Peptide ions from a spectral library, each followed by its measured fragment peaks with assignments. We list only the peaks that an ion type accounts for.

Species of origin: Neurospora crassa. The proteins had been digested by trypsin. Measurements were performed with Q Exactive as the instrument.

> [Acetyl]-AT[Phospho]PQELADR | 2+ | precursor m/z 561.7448
101.071 Th / 13.3 [immonium Q]
102.055 Th / 12.9 [immonium E]
112.087 Th / 12.2 [immonium R-NH3]
114.055 Th / 4.3 [b1]
158.092 Th / 13.2 [y1-NH3]
175.119 Th / 100.0 [y1]
197.093 Th / 20.1 [b2-H3PO4]
273.119 Th / 8.6 [y2-NH3]
290.146 Th / 10.4 [y2]
294.145 Th / 21.1 [b3-H3PO4]
355.163 Th / 9.1 [int(PQE)]
361.184 Th / 19.7 [y3]
406.204 Th / 9.4 [y7-NH3^2]
414.713 Th / 12.4 [y7^2]
456.234 Th / 10.7 [y8-H3PO4^2]
474.268 Th / 25.7 [y4]
512.760 Th / 8.9 [precursor-H3PO4^2]
551.247 Th / 6.8 [b5-H3PO4]
585.301 Th / 7.9 [y5-H2O]
603.310 Th / 35.0 [y5]
714.341 Th / 19.6 [y6-NH3]
731.367 Th / 28.0 [y6]
828.421 Th / 26.9 [y7]
Estimated confidence: confident, 99%

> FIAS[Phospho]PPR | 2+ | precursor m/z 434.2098
112.088 Th / 4.0 [immonium R-NH3]
120.081 Th / 100.0 [immonium F]
157.109 Th / 1.0 [y1-H2O]
158.092 Th / 3.7 [y1-NH3]
175.119 Th / 18.3 [y1]
233.165 Th / 46.9 [a2]
255.145 Th / 4.1 [y2-NH3]
261.161 Th / 4.2 [b2]
272.170 Th / 3.3 [y2]
351.215 Th / 2.6 [y3-H2O]
352.199 Th / 3.4 [y3-NH3]
369.225 Th / 23.7 [y3]
438.246 Th / 7.5 [y4-H3PO4]
509.284 Th / 97.6 [y5-H3PO4]
607.266 Th / 2.1 [y5]
622.368 Th / 9.8 [y6-H3PO4]
Estimated confidence: confident, 99%

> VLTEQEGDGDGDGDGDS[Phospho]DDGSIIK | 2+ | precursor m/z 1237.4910
101.072 Th / 25.1 [immonium Q]
102.055 Th / 12.1 [immonium E]
129.103 Th / 48.6 [y1-H2O]
130.087 Th / 30.8 [y1-NH3]
147.113 Th / 60.2 [y1]
185.165 Th / 90.1 [a2]
197.129 Th / 16.4 [int(LT-H2O)]
203.103 Th / 37.9 [int(TE-CO)]
213.087 Th / 26.6 [int(TE-H2O)]
213.160 Th / 100.0 [b2]
215.140 Th / 17.5 [int(LT)]
230.114 Th / 12.3 [int(EQ-CO)]
231.098 Th / 71.8 [int(TE)]
240.098 Th / 50.8 [int(EQ-H2O)]
258.109 Th / 69.9 [int(EQ)]
260.197 Th / 58.3 [y2]
296.197 Th / 43.8 [b3-H2O]
314.208 Th / 45.6 [b3]
341.149 Th / 23.5 [int(TEQ-H2O)]
345.104 Th / 7.3 [int(GDGD)]
359.156 Th / 60.1 [int(TEQ)]
373.282 Th / 15.2 [y3]
387.150 Th / 25.2 [int(EQE)]
425.239 Th / 30.4 [b4-H2O]
430.157 Th / 15.0 [int(QEGD)]
443.253 Th / 11.3 [b4]
488.199 Th / 23.3 [int(TEQE)]
517.336 Th / 65.1 [y5]
553.300 Th / 12.7 [b5-H2O]
632.362 Th / 36.1 [y6]
682.338 Th / 6.7 [b6-H2O]
700.348 Th / 12.8 [b6]
747.392 Th / 17.8 [y7]
816.407 Th / 23.2 [y8-H3PO4]
914.393 Th / 7.2 [y8]
931.434 Th / 7.1 [y9-H3PO4]
988.458 Th / 47.7 [y10-H3PO4]
1086.439 Th / 14.4 [y10]
1160.516 Th / 37.3 [y12-H3PO4]
1332.554 Th / 22.8 [y14-H3PO4]
1676.665 Th / 9.8 [y18-H3PO4]
Estimated confidence: confident, 99%

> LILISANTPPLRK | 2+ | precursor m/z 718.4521
129.103 Th / 70.7 [y1-H2O]
130.087 Th / 15.5 [y1-NH3]
147.113 Th / 26.1 [y1]
199.181 Th / 83.4 [a2]
227.176 Th / 100.0 [b2]
314.208 Th / 6.0 [int(LIS)]
340.260 Th / 31.0 [b3]
593.380 Th / 7.7 [y5-NH3]
610.406 Th / 29.6 [y5]
711.461 Th / 5.6 [y6]
825.499 Th / 10.9 [y7]
896.540 Th / 10.0 [y8]
966.534 Th / 6.1 [y9-NH3]
983.567 Th / 38.9 [y9]
1096.651 Th / 13.9 [y10]
1209.738 Th / 11.5 [y11]
Estimated confidence: confident, 99%

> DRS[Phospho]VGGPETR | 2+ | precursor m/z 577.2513
112.088 Th / 23.5 [immonium R-NH3]
158.093 Th / 19.8 [y1-NH3]
175.119 Th / 78.0 [y1]
212.103 Th / 9.4 [int(GGP)]
255.109 Th / 40.3 [b2-NH3]
259.140 Th / 9.8 [y2-NH3]
272.136 Th / 18.9 [b2]
276.167 Th / 71.0 [y2]
440.228 Th / 18.4 [b4-H3PO4]
470.754 Th / 52.0 [y9-H3PO4^2]
528.266 Th / 100.0 [precursor-H3PO4^2]
616.312 Th / 30.2 [y6]
715.379 Th / 19.3 [y7]
780.361 Th / 9.3 [b8-H3PO4]
784.398 Th / 16.8 [y8-H3PO4]
Estimated confidence: confident, 99%